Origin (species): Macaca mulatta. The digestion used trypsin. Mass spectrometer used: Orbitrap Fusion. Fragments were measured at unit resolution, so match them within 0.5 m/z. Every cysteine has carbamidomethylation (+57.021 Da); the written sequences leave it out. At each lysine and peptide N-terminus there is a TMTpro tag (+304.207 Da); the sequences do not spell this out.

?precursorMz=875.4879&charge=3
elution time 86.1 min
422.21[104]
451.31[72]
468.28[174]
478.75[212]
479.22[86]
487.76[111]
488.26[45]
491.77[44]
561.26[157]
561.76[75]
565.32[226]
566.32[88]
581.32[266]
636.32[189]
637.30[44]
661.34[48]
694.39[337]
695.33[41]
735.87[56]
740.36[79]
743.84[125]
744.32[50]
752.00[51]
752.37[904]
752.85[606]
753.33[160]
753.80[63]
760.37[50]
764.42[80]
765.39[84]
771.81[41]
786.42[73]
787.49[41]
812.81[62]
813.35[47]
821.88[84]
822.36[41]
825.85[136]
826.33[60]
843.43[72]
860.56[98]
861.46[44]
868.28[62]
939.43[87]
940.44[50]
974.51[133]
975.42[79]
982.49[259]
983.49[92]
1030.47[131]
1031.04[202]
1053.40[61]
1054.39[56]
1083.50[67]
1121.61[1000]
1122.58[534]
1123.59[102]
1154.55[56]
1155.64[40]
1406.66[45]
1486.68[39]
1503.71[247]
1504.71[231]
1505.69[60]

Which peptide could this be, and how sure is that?
ATPSVTLFPPSSEELQANK (85%) or ASPTVTLFPPSSEELQANK (5%)

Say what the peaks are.
451.31: y1, 565.32: y2, 636.32: y3, 764.42: y4, 1406.66: y10, 1503.71: y11, 752.37: y11^2, 825.85: y12^2, 982.49: y15^2, 661.34: b4, 760.37: b5, 861.46: b6, 974.51: b7, 487.76: b7^2, 1121.61: b8, 561.26: b8^2, 1031.04: b17^2, 1486.68: y11-17, 843.43: b6-18, 743.84: y11-17^2 or y11-18^2, 566.32: y2+i, 637.30: y3+i, 975.42: b7+i, 1122.58: b8+i, 1504.71: y11+i